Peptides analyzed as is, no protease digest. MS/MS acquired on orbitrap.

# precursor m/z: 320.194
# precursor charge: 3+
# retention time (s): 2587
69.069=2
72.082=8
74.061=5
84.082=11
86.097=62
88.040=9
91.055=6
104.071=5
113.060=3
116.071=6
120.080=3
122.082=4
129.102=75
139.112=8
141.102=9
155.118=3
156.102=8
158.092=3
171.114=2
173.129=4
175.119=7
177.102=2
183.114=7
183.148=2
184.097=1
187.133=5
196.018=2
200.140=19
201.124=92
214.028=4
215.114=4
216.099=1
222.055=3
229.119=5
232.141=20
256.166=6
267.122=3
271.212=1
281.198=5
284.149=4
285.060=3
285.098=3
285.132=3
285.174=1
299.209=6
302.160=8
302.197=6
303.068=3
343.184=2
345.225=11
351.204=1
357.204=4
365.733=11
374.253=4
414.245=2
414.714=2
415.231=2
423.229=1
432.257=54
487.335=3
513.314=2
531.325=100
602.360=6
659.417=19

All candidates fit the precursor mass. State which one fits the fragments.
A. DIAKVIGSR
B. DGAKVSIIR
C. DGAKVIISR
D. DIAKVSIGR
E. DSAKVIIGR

It is D, DIAKVSIGR. Matches among the b and y ions: 6 for A, 1 for B, 1 for C, 8 for D and 3 for E.

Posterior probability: 0.99
Annotated peaks: [(531.325, "y5"), (201.124, "a2"), (86.097, "imm(L/I)"), (432.257, "y4"), (232.141, "y2"), (200.140, "AK internal"), (659.417, "y6"), (84.082, "imm(K-17)"), (345.225, "y3"), (365.733, "y7(2+)"), (88.040, "a1"), (72.082, "imm(V)"), (175.119, "y1"), (299.209, "AKV internal"), (229.119, "b2"), (215.114, "y2-17"), (158.092, "y1-17"), (171.114, "IG internal"), (415.231, "y4-17"), (414.245, "y4-18"), (513.314, "y5-18")]